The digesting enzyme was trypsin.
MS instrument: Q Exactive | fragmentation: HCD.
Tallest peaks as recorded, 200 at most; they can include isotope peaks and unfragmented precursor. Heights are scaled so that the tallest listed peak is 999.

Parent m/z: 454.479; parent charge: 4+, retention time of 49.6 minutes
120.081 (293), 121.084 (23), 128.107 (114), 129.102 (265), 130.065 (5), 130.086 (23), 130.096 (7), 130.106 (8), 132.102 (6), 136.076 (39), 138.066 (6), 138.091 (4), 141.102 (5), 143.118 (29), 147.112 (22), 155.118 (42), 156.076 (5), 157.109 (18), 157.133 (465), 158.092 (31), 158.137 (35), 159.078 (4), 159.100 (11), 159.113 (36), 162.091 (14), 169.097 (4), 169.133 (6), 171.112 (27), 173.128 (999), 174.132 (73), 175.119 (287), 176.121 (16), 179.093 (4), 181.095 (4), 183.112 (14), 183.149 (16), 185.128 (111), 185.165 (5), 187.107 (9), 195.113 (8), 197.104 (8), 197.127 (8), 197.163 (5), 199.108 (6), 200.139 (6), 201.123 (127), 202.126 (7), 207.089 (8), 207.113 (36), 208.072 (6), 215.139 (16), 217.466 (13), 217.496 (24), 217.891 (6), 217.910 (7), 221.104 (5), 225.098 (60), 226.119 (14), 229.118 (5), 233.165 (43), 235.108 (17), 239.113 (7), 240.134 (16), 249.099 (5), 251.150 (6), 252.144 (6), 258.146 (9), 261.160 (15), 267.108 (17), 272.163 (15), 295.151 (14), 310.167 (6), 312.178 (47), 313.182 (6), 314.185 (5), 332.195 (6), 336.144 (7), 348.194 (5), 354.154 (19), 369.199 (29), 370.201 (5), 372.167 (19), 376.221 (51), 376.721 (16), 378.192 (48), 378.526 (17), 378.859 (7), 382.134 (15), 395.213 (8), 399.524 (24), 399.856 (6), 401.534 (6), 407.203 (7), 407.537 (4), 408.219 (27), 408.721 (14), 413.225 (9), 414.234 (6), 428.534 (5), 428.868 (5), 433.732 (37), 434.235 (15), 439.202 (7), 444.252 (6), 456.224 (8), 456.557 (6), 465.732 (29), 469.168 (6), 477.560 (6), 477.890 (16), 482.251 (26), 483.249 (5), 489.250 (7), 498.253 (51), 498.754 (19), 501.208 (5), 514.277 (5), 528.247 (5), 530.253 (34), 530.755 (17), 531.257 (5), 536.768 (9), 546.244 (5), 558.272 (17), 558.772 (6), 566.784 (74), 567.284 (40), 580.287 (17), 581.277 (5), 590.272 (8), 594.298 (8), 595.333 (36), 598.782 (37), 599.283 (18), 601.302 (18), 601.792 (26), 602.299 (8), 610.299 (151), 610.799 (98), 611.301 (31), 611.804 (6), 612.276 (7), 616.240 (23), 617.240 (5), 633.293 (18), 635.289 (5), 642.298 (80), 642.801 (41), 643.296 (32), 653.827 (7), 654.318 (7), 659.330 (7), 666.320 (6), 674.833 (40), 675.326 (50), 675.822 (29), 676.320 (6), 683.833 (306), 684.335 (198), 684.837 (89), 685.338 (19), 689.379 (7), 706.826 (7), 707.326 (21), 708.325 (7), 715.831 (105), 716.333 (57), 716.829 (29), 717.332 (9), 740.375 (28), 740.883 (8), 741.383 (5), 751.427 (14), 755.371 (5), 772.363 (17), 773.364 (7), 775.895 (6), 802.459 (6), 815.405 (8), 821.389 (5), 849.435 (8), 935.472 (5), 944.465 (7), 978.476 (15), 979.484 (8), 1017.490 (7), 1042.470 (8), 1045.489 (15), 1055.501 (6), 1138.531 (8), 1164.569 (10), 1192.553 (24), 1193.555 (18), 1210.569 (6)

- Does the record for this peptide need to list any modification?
  Yes, the peptide carries oxidation on M13.

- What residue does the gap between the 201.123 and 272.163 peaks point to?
  The gap equals 71.040 and corresponds to alanine (A), which has a residue mass of 71.037.

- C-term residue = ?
  It is arginine (R).

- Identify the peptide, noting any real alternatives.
  TVAIFSHEDRLSM[+15.9949]HR
Certainty: near certain

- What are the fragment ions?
  a2 173.128, internal-AI-CO 157.133, y11-CH4SO++ 683.833, imm(F) 120.081, y1 175.119, y11-CH4SO++ 13C 684.335, y10-CH4SO++ 610.299, b2 201.123, internal-AI 185.128, y11++ 715.831, y10-CH4SO++ 13C 610.799, y11-CH4SO++ 13C2 684.837, y10++ 642.298, y9-CH4SO++ 566.784, a2 13C 174.132, internal-SH 225.098, y11++ 13C 716.333, y6-CH4SO++ 376.221, y8-CH4SO++ 498.253, y2 312.178, internal-IF-CO 233.165, y10++ 13C 642.801, y9-CH4SO++ 13C 567.284, y9++ 598.782, y7-CH4SO++ 433.732, y5-CH4SO 595.333, internal-FS-CO 207.113, internal-AI-CO 13C 158.137, y8++ 530.253, y10++ 13C2 643.296, y1-NH3 158.092, y10-CH4SO++ 13C2 611.301, y11++ 13C2 716.829, y7++ 465.732, internal-VA-CO 143.118, y6++ 408.219, internal-VA 171.112, y9+++ 399.524, imm(F) 13C 121.084, y11-NH3++ 707.326, internal-FSH 372.167, y8-CH4SO++ 13C 498.754, internal-FSH-H2O 354.154, y11-CH4SO++ 13C3 685.338, y1-H2O 157.109, y9++ 13C 599.283, y10-H2O++ 633.293, internal-FS 235.108, internal-HE 267.108, y8++ 13C 530.755, y6-CH4SO++ 13C 376.721, y1 13C 176.121, internal-HED 382.134, y7-CH4SO++ 13C 434.235, b3 272.163, internal-IF 261.160, b2-H2O 183.112, y2-NH3 295.151, y6++ 13C 408.721, y6-CH4SO 751.427, y11++ 13C3 717.332, internal-SH-CO 197.104, internal-SH-H2O 207.089, y9-NH3++ 590.272, y3-CH4SO 395.213, y8-NH3 1042.470, y5 659.330, b2 13C 202.126, y11-H2O++ 706.826, internal-HE-CO 239.113, internal-SHED 469.168, y9+++ 13C 399.856, y11+++ 477.560, y10-CH4SO++ 13C3 611.804, internal-AIF 332.195, y2 13C 313.182, y8++ 13C2 531.257, y4 546.244, y10+++ 13C 428.868, y10+++ 428.534, internal-IFS 348.194, internal-FSHE 501.208, internal-HE-H2O 249.099

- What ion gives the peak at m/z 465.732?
  m/z 465.732: y7++, the last 7 residues (DRLSMHR), charge 2+.

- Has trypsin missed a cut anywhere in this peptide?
  1, C-terminal to R10.